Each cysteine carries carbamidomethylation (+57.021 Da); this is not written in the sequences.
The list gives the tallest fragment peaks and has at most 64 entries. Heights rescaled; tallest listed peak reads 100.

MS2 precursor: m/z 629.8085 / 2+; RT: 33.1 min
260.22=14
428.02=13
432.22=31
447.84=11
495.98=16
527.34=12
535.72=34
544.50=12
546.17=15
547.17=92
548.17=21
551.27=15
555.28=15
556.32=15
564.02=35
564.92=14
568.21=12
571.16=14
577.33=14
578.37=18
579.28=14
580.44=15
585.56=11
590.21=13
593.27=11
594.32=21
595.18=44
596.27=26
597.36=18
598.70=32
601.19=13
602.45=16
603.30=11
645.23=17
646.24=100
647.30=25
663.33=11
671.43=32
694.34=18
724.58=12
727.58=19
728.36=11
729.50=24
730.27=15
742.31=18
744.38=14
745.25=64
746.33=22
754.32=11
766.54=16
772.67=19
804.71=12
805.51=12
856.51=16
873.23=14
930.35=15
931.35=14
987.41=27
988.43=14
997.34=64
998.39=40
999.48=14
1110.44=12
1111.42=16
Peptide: IGTGGQVVDCSR(+10)
Reliability: 99%
Also possible: n/a
Chemical formula: C43[13C]6H85N13[15N]4O19S | Calculated monoisotopic mass: 1257.6011 Da | Bonds covered: 6 of 11 | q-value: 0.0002 | Observed mass: 1257.602 Da | Order taken from the database: I1-G4, C10-R12
Peak labels: y3 at 432.22, y4 at 547.17, y4 iso1 at 548.17, b7-H2O at 595.18, y5 at 646.24, y5 iso1 at 647.30, b8-H2O at 694.34, y6 at 745.25, y6 iso1 at 746.33, y7 at 873.23, y8 at 930.35, y9 or b10 at 987.41

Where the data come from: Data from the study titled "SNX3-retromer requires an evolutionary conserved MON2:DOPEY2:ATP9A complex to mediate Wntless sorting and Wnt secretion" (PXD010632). Sample organism: Homo sapiens. Experimental condition: strain: RPE-1; material: cell lysate; extract: GFP nanotrap immunoprecipitation; silac channels: GFP (light), GFP-SNX3 (medium), GFP-SNX12 (heavy). Protease for the digest: trypsin. The measurements used LTQ Orbitrap Velos as the mass spectrometer and CID for fragmentation. Fragments were measured at unit resolution, so match them within 0.5 m/z.